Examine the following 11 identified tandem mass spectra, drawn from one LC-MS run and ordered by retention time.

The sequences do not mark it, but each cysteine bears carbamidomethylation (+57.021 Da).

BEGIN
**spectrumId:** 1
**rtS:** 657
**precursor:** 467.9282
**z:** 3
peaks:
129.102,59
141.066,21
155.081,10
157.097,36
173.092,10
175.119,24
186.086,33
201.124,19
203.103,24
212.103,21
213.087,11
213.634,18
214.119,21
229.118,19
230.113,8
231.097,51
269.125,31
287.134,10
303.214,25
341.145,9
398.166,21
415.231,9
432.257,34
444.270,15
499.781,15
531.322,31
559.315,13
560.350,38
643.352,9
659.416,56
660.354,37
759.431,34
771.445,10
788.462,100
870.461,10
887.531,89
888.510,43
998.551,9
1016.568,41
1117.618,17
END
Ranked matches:
1) VGGATEVEVKERK (prob. 0.99)
Peak assignments: [(129.102, "a2"), (155.081, "int. AT-18"), (157.097, "b2"), (173.092, "int. AT"), (186.086, "int. GGA"), (201.124, "int. EV-28"), (203.103, "int. TE-28"), (212.103, "int. GAT-18"), (213.087, "int. TE-18"), (214.119, "b3"), (229.118, "int. EV"), (230.113, "int. GAT"), (231.097, "int. TE"), (287.134, "int. GGAT"), (303.214, "y2"), (415.231, "y3-17"), (432.257, "y3"), (444.270, "y7^2"), (499.781, "y8-18^2"), (559.315, "y9^2"), (560.350, "y4"), (659.416, "y5"), (771.445, "y6-17"), (788.462, "y6"), (887.531, "y7"), (998.551, "y8-18"), (1016.568, "y8"), (1117.618, "y9")]

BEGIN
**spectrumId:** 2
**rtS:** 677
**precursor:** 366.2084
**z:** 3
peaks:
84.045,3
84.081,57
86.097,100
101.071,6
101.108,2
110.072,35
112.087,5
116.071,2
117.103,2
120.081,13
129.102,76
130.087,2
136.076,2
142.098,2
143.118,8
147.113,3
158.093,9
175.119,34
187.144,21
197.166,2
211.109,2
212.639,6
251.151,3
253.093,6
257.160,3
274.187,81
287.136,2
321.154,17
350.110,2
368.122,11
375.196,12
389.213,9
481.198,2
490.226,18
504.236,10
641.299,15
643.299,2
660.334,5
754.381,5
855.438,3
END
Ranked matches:
1) LKTLHDDVR (prob. 0.98)
Peak assignments: [(84.081, "immonium K-17"), (86.097, "immonium L/I"), (101.108, "immonium K"), (110.072, "immonium H"), (112.087, "immonium R-17"), (158.093, "y1-17"), (175.119, "y1"), (251.151, "int. LH"), (253.093, "int. HD"), (257.160, "y2-17"), (274.187, "y2"), (321.154, "y5^2"), (368.122, "int. HDD"), (389.213, "y3"), (504.236, "y4"), (641.299, "y5"), (754.381, "y6"), (855.438, "y7")]

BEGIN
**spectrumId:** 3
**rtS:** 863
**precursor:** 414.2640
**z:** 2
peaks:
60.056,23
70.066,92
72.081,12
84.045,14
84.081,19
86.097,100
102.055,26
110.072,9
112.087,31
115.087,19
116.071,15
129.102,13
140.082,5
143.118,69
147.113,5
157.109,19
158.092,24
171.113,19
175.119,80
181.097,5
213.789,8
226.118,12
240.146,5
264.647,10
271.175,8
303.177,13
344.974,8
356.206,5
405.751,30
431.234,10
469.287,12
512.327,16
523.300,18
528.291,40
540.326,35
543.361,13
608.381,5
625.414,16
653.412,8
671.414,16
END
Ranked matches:
1) RQALAIR (prob. 0.95)
Peak assignments: [(84.045, "immonium Q-17"), (86.097, "immonium L/I"), (112.087, "immonium R-17"), (157.109, "y1-18"), (158.092, "y1-17"), (175.119, "y1"), (271.175, "y2-17"), (356.206, "b3"), (405.751, "parent-17^2"), (469.287, "b4"), (512.327, "a5"), (523.300, "b5-17"), (540.326, "b5"), (543.361, "y5"), (625.414, "a6"), (653.412, "b6"), (671.414, "y6")]

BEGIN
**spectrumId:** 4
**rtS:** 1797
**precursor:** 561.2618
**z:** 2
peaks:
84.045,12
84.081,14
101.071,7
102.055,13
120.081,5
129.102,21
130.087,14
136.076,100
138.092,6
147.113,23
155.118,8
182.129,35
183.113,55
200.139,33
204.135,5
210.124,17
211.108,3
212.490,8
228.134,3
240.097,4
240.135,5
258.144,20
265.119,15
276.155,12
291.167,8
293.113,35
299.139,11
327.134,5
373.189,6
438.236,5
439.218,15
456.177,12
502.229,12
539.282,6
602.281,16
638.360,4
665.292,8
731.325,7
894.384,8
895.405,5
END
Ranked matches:
1) QVYEYYEK (prob. 0.99)
Peak assignments: [(84.045, "immonium E-18"), (84.081, "immonium K-17"), (101.071, "a1"), (102.055, "immonium E"), (129.102, "y1-18"), (130.087, "y1-17"), (136.076, "immonium Y"), (147.113, "y1"), (200.139, "a2"), (210.124, "b2-18"), (211.108, "b2-17"), (228.134, "b2"), (258.144, "y2-18"), (265.119, "int. YE-28"), (276.155, "y2"), (293.113, "int. YE"), (299.139, "int. YY-28"), (327.134, "int. YY"), (373.189, "b3-18"), (439.218, "y3"), (456.177, "int. YEY"), (502.229, "b4-18"), (602.281, "y4"), (665.292, "b5-18"), (731.325, "y5"), (894.384, "y6")]

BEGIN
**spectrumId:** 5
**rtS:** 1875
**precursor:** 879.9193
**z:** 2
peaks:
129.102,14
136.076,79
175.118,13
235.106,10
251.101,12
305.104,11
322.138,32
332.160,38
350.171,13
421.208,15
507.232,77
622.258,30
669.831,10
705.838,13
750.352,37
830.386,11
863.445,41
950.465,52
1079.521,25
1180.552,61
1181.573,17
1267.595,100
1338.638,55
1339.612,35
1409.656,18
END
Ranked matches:
1) VSYAASTESLKDACTR (prob. 0.99)
Peak assignments: [(136.076, "immonium Y"), (175.118, "y1"), (235.106, "int. YA"), (251.101, "int. SY"), (322.138, "int. SYA"), (332.160, "b3-18"), (350.171, "b3"), (421.208, "b4"), (507.232, "y4"), (622.258, "y5"), (669.831, "y12^2"), (750.352, "y6"), (830.386, "y15^2"), (863.445, "y7"), (950.465, "y8"), (1079.521, "y9"), (1180.552, "y10"), (1267.595, "y11"), (1338.638, "y12"), (1409.656, "y13")]

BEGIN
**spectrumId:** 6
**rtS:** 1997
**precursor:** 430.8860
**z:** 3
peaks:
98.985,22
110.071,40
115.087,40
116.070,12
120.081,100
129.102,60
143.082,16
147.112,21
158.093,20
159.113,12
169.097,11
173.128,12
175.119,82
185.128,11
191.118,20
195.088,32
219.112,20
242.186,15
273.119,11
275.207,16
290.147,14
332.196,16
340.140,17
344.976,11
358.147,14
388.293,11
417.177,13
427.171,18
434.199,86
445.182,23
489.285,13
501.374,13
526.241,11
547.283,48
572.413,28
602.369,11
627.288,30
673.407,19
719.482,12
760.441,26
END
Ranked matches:
1) HGYSVTVLGSDR (prob. 0.99)
Peak assignments: [(110.071, "immonium H"), (158.093, "y1-17"), (175.119, "y1"), (195.088, "b2"), (273.119, "y2-17"), (290.147, "y2"), (340.140, "b3-18"), (358.147, "b3"), (417.177, "y4-17"), (427.171, "b4-18"), (434.199, "y4"), (445.182, "b4"), (526.241, "b5-18"), (547.283, "y5"), (627.288, "b6-18")]

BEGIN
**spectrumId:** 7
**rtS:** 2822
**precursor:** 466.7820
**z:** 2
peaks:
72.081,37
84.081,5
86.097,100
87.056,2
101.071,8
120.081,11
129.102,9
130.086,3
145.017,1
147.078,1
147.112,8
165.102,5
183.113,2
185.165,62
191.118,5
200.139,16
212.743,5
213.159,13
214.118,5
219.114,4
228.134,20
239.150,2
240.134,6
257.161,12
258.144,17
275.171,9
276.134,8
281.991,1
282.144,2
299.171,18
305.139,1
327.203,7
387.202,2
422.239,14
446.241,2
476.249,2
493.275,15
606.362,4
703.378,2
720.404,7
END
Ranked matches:
1) LVNIAFQK (prob. 0.99)
Peak assignments: [(72.081, "immonium V"), (84.081, "immonium K-17"), (86.097, "immonium L/I"), (87.056, "immonium N"), (101.071, "immonium Q"), (120.081, "immonium F"), (129.102, "y1-18"), (130.086, "y1-17"), (147.112, "y1"), (185.165, "a2"), (191.118, "int. AF-28"), (200.139, "int. NI-28"), (213.159, "b2"), (214.118, "int. VN"), (219.114, "int. AF"), (228.134, "int. NI"), (257.161, "y2-18"), (258.144, "y2-17"), (275.171, "y2"), (276.134, "int. FQ"), (299.171, "int. NIA"), (327.203, "b3"), (422.239, "y3"), (446.241, "int. NIAF"), (476.249, "y4-17"), (493.275, "y4"), (606.362, "y5"), (703.378, "y6-17"), (720.404, "y6")]

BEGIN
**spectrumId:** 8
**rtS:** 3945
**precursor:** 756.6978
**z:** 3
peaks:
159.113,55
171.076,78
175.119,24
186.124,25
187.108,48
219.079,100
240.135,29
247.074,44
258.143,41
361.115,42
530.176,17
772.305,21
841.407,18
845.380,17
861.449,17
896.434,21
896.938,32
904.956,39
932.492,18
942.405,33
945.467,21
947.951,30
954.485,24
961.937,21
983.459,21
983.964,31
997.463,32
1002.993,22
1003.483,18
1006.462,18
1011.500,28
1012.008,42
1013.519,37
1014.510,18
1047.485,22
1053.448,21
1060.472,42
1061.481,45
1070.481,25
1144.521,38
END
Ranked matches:
1) DMNVVTREDFEAVREMAQK (prob. 0.99)
Peak assignments: [(219.079, "a2"), (247.074, "b2"), (258.143, "y2-17"), (361.115, "b3"), (861.449, "y7"), (896.434, "b15^2"), (896.938, "b15^2 13C"), (904.956, "y15^2"), (932.492, "y8"), (945.467, "y16-18^2"), (954.485, "y16^2"), (961.937, "b16^2"), (997.463, "b17^2"), (1002.993, "y17-17^2"), (1011.500, "y17^2"), (1012.008, "y17^2 13C"), (1060.472, "b9"), (1061.481, "b18^2")]

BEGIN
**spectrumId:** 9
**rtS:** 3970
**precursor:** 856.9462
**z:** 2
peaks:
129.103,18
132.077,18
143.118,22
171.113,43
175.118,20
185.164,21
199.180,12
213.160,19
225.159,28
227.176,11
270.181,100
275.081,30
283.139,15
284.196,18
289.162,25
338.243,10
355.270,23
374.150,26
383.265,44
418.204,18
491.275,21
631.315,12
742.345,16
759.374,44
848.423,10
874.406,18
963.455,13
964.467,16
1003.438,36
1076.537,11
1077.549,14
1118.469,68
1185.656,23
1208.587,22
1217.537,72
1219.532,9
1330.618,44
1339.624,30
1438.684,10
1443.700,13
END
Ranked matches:
1) GLVILVDEDQNVENR (prob. 0.99)
Peak assignments: [(143.118, "a2"), (171.113, "b2"), (175.118, "y1"), (185.164, "int. LV-28"), (199.180, "int. IL-28"), (213.160, "int. LV"), (227.176, "int. IL"), (270.181, "b3"), (289.162, "y2"), (355.270, "a4"), (383.265, "b4"), (418.204, "y3"), (631.315, "y5"), (742.345, "y6-17"), (759.374, "y6"), (848.423, "parent-17^2"), (874.406, "y7"), (1003.438, "y8"), (1118.469, "y9"), (1217.537, "y10"), (1330.618, "y11"), (1443.700, "y12")]

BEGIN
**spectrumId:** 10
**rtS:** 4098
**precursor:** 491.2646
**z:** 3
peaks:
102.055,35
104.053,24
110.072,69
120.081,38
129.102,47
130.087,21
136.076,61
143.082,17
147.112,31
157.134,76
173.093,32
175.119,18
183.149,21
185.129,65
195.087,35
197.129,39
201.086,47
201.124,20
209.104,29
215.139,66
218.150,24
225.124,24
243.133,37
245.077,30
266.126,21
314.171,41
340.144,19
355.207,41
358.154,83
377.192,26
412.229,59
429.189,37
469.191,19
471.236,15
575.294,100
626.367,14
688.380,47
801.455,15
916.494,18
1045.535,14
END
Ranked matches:
1) LAELEDLIYGHAK (prob. 0.99)
Peak assignments: [(102.055, "immonium E"), (110.072, "immonium H"), (129.102, "y1-18"), (130.087, "y1-17"), (136.076, "immonium Y"), (147.112, "y1"), (157.134, "a2"), (173.093, "int. AE-28"), (185.129, "b2"), (195.087, "int. GH"), (201.086, "int. AE"), (201.124, "y2-17"), (209.104, "int. HA"), (215.139, "int. EL-28"), (218.150, "y2"), (225.124, "int. EL-18"), (243.133, "int. EL"), (245.077, "int. ED"), (266.126, "int. GHA"), (314.171, "b3"), (355.207, "y3"), (358.154, "int. YGH"), (412.229, "y4"), (429.189, "int. YGHA"), (471.236, "int. IYGH"), (575.294, "y5"), (688.380, "y6"), (801.455, "y7"), (916.494, "y8"), (1045.535, "y9")]

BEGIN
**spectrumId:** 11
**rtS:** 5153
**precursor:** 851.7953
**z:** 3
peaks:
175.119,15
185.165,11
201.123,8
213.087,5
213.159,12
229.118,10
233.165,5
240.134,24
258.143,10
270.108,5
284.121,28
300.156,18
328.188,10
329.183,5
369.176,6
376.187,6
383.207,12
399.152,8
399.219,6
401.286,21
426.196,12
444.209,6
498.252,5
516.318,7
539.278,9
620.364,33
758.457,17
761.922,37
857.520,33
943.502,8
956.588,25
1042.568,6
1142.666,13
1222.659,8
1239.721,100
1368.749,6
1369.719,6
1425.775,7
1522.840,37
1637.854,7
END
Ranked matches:
1) GSIADLVLFDPGEPWVVNKDLLR (prob. 0.99)
Peak assignments: [(175.119, "y1"), (185.165, "int. LV-28"), (201.123, "int. SI"), (213.087, "int. DP"), (213.159, "int. LV"), (229.118, "int. DL"), (240.134, "b3-18"), (258.143, "b3"), (270.108, "int. DPG"), (300.156, "int. IAD"), (328.188, "int. DLV"), (329.183, "b4"), (376.187, "int. LFD"), (383.207, "int. PWV"), (399.152, "int. DPGE"), (401.286, "y3"), (426.196, "b5-18"), (444.209, "b5"), (516.318, "y4"), (539.278, "b6-18"), (620.364, "y10^2"), (758.457, "y6"), (761.922, "y13^2"), (857.520, "y7"), (956.588, "y8"), (1142.666, "y9"), (1239.721, "y10"), (1425.775, "y12"), (1522.840, "y13"), (1637.854, "y14")]

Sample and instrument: The sample was sourced from Hyphomicrobium sp. MC8b. Recorded for this sample: strain: MC8b; material: cells; medium: mineral minimal medium; time: exponential phase; genome: PRJEB40967. The protein sample was treated with trypsin for digestion. Analysis was carried out on Q Exactive HF.